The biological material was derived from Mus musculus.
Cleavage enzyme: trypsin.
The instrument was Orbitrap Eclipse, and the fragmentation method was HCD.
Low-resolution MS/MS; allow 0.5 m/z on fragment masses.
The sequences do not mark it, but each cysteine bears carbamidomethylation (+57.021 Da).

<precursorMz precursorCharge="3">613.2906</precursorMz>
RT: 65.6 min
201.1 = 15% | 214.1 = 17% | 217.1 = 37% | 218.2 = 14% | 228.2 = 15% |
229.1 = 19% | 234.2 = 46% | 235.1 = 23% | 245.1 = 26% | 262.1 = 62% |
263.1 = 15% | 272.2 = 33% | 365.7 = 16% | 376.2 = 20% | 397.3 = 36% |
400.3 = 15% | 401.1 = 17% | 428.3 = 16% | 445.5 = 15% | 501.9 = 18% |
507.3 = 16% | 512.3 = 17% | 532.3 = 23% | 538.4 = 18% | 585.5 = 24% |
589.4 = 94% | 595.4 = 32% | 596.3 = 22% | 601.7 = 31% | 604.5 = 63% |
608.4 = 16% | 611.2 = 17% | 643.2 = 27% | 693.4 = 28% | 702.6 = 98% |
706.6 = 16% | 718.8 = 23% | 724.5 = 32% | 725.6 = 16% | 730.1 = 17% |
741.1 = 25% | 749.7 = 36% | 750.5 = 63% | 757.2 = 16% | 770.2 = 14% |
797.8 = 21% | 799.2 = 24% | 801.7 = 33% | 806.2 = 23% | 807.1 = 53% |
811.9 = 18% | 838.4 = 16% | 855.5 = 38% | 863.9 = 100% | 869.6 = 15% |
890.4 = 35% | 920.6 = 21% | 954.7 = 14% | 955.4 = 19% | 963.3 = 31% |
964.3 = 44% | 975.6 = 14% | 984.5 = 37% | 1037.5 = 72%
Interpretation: RISDEECFVLGMEPR
Chance of being right: 0.99
Mods: only the fixed ones; Theoretical neutral mass: 1836.8499 Da; Error: +0.1 ppm; Intensity explained: 22%; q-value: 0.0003; Protein: DNA-directed RNA polymerase II subunit RPB1 (Polr2a, P08775); Position in protein: 227-241; Species: Mus musculus; Order not fixed by the main ion series: R1-E6, M12-E13, P14-R15
Interpreted peaks:
| m/z | ion |
|---|---|
| 272.2 | y2 +PR |
| 532.3 | y4 +ME |
| 589.4 | y5 +G |
| 702.6 | y6 +L |
| 801.7 | y7 +V |
| 365.7 | b6++ |
| 890.4 | b7 +C |
| 1037.5 | b8 +F |
| 401.1 | y3 or y7++ |